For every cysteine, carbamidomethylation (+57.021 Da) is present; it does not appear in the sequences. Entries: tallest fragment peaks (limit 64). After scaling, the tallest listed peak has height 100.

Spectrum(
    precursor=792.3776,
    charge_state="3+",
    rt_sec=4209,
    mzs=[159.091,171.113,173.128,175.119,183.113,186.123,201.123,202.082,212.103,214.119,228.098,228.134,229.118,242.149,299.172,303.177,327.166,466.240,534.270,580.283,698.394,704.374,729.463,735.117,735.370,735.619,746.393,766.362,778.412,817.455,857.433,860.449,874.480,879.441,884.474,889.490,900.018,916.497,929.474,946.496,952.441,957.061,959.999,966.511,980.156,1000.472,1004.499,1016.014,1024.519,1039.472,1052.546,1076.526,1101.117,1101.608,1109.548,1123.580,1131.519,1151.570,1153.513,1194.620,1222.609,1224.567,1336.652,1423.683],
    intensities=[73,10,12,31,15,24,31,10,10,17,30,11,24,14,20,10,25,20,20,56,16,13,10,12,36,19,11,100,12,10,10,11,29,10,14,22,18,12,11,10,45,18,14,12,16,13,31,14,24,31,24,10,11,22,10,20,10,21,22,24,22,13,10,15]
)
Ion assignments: 175.119 is y(1) +R, 303.177 is y(2) +Q, 466.240 is y(3) +Y, 580.283 is y(4) +N, 766.362 is y(5) +W, 952.441 is y(6) +W, 1039.472 is y(7) +S, 1153.513 is y(8) +N, 1000.472 is y(15)(2+), 1131.519 is y(17)(2+) +DF, 229.118 is b(2) +ID, 857.433 is b(7), 1004.499 is b(8) +F, 1151.570 is b(9) +F, 1222.609 is b(10) +A, 1336.652 is b(11) +N, 1423.683 is b(12) +S, 201.123 is a(2), 1123.580 is a(9), 202.082 is internal NS, 159.091 is imm W
Likeliest peptide: IDFPRPMFFANSWWNYQR
Confidence: 99%
Modified residues: none | Theoretical neutral mass: 2374.1106 Da | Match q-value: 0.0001 | Observed mass: 2374.111 Da

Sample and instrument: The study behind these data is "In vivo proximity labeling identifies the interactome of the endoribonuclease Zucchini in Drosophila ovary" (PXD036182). Taxonomy: Drosophila melanogaster. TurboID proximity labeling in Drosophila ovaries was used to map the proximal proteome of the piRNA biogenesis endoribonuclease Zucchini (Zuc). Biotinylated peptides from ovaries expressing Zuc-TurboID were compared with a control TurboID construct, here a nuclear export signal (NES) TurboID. Recorded for this sample: material: ovary; genotype: transgenic Zucchini-TurboID; treatment: bait: Zucchini-TurboID; extract: streptavidin-enriched biotinylated peptides. The protein sample was treated with trypsin for digestion. Fragment spectra were generated by HCD and measured on Orbitrap Eclipse.